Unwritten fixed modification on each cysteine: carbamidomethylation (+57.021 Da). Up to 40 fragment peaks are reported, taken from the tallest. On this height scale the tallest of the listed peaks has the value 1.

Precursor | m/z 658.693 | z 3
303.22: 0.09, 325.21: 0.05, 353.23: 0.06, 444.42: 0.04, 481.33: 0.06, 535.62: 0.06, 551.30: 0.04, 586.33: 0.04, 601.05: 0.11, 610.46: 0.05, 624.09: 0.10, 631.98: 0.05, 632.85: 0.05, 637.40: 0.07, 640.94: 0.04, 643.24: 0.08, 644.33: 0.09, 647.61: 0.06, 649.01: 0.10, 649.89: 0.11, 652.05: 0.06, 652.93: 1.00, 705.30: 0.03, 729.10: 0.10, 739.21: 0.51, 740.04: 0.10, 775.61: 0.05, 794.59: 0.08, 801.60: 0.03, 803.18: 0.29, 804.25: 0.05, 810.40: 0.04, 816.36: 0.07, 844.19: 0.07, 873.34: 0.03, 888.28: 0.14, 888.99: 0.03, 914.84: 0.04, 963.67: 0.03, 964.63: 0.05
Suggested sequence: QAGLQYIVNVIIDEDKR (prob. 90%)
Elemental formula: C87H144N24O28; Theoretical neutral mass: 1973.0582 Da; Bonds covered: 5 of 16
Peaks accounted for:
303.22  y_2
353.23  b_4-NH3
481.33  b_5-NH3
551.30  y_9++
601.05  y_10++
643.24  b_6-H2O
644.33  b_6-NH3 or y_5-H2O
652.93  prec-H2O+++
739.21  y_12++
803.18  y_13++
873.34  b_8
888.28  y_15++ or y_7

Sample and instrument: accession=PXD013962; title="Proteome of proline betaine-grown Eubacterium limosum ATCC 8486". Sample source (organism): Eubacterium limosum. Experimental condition: strain: ATCC 8486; material: cells; medium: defined medium with 50 mM proline betaine; treatment: growth substrate proline betaine. Cleaved with trypsin. The spectra were recorded on Orbitrap Fusion. MS2 resolution: low (0.5 m/z tolerance).